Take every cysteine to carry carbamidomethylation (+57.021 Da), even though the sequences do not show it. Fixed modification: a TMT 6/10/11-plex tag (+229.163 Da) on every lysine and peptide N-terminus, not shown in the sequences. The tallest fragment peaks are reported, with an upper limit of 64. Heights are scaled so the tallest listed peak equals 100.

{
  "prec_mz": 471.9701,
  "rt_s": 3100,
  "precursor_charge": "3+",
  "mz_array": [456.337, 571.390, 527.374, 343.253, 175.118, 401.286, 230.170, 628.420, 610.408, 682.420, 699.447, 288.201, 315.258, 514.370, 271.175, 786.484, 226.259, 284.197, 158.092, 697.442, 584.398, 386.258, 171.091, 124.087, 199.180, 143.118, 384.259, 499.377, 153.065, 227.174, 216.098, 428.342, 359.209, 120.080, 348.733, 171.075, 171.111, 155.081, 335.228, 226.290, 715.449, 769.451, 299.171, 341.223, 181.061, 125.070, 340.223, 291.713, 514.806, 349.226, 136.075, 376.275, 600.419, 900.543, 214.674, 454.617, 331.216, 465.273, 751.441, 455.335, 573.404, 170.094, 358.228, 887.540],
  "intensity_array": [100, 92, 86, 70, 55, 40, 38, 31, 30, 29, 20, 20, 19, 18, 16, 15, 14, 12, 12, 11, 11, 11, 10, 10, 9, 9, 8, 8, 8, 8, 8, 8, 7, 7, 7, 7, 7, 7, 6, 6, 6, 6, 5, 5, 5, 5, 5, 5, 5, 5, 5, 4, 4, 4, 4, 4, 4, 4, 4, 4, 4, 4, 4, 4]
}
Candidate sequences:
1. IIATSQGLLIR - 99%
Molecular formula: C61[13C]4H117N16[15N]O17
Theoretical neutral mass: 1412.8918 Da
Bonds covered: 10 of 10
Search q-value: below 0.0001
Taxon: Homo sapiens
Order taken from the database: none
Peak annotations: 175.12 -> y1, 288.20 -> y2, 401.29 -> y3, 514.37 -> y4, 571.39 -> y5, 699.45 -> y6, 786.48 -> y7, 343.25 -> b1, 456.34 -> b2, 527.37 -> b3, 628.42 -> b4, 715.45 -> b5, 900.54 -> b7, 158.09 -> y1-NH3, 271.18 -> y2-NH3, 384.26 -> y3-NH3, 682.42 -> y6-NH3, 769.45 -> y7-NH3, 610.41 -> b4-H2O, 697.44 -> b5-H2O, 315.26 -> a1, 428.34 -> a2, 499.38 -> a3, 143.12 -> internal GL-CO, 171.11 -> internal GL, 199.18 -> internal LL-CO, 216.10 -> internal SQ, 227.17 -> internal LL, 284.20 -> internal GLL, 299.17 -> internal QGL, 230.17 -> cleaved tag

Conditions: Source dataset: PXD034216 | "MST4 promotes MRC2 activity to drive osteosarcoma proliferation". Sampled organism(s): Homo sapiens. Conditions of this sample: strain: SaOS-2; material: osteosarcoma cells; tmt mix: MST4 overexpression and empty vector control, three replicates each. Enzyme: trypsin. Instrument = Orbitrap Fusion; fragmentation = HCD.